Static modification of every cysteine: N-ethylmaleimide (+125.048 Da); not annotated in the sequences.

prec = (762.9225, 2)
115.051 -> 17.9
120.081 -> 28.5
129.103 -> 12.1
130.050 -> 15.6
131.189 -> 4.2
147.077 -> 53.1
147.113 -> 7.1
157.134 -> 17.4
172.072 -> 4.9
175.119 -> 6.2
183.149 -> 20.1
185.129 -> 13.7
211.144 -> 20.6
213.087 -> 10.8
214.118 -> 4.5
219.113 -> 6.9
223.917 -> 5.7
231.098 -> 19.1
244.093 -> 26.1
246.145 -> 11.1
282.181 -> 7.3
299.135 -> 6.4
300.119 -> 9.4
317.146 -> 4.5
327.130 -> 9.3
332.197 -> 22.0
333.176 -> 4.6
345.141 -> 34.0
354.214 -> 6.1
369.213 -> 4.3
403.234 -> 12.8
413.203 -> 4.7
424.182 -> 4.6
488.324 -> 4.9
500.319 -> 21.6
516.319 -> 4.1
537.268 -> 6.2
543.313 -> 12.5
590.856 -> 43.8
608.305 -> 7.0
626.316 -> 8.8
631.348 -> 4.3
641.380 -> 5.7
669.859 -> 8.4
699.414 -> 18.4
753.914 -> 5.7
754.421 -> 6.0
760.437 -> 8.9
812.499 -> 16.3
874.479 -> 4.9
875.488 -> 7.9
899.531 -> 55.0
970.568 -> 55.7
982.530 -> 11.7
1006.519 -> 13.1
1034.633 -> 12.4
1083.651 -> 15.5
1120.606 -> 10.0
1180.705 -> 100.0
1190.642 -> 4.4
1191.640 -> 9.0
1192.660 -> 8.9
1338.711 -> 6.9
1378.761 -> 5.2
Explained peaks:
115.05  b2
130.05  y1-NH3
147.08  y1
157.13  internal LA-CO
183.15  internal PL-CO
185.13  internal LA
211.14  internal PL
213.09  internal ET-H2O
231.10  internal ET
244.09  b3
246.15  y2
282.18  internal PLA
317.15  a4
327.13  b4-H2O
333.18  y3
345.14  b4
369.21  internal PLAS
424.18  b5-H2O
537.27  b6-H2O
543.31  y5
590.86  y11(2+)
608.31  b7-H2O
626.32  b7
631.35  b13-H2O(2+)
641.38  y12(2+)
699.41  y6
753.91  prec-H2O(2+)
754.42  prec-H2O(2+) isotope
812.50  y7
899.53  y8
970.57  y9
982.53  b10
1083.65  y10
1180.71  y11
1192.66  b12
1378.76  b14
Rank 1: GGETPLASIRPISVQ
Match probability: 99%
Elemental formula: C66H113N19O22 | Explained intensity: 73% | Bond coverage: 12 of 14 | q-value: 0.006 | Source protein: Nucleoprotein TPR (Mgtor, A1Z8P9) | Protein positions: 1672-1686 | Species: Drosophila melanogaster | Observed mass: 1523.830 Da | Peptide ends: one end was not made by the enzyme | Order taken from the database: P11-I12

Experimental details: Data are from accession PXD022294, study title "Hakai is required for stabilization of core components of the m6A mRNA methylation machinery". This one is from Drosophila melanogaster. Sample details: strain: S2R+; material: cells; genotype: control knockdown (lacZ dsRNA). Proteins were digested with trypsin. Spectra from Q Exactive Plus, fragmentation method HCD.